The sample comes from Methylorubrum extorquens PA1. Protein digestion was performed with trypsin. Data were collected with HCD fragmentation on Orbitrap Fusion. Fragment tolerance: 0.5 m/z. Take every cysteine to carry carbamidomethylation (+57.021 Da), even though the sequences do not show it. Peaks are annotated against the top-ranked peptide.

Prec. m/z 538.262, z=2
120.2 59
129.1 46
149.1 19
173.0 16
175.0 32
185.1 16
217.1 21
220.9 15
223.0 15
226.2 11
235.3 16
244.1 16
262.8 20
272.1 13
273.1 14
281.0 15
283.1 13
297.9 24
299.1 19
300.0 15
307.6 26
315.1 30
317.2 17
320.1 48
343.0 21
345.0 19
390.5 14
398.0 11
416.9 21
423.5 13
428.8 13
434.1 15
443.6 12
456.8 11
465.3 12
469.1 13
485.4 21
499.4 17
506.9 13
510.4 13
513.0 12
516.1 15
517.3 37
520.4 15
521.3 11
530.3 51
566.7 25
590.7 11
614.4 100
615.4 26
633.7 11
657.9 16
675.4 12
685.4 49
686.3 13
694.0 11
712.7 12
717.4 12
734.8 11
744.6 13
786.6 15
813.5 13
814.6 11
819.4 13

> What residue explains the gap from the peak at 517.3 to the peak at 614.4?
Observed 97.1, residue mass 97.1, matched to proline (P).

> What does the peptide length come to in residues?
Residues: 11.

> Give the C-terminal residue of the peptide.
R, arginine.

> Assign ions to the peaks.
175.0: y1; 317.2: y3; 517.3: y5; 614.4: y6; 685.4: y7; 813.5: y9; 320.1: b3; 615.4: y6 isotope; 686.3: y7 isotope

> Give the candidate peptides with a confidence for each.
FDGAAPAEAAR
ID confidence: secure

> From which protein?
Putative fatty acid synthase multidomain protein (RkpA-like wcbR-like) (TK0001_4078, A0A2N9ATX9), residues 486 to 496 (other genes whose proteins hold it: 1).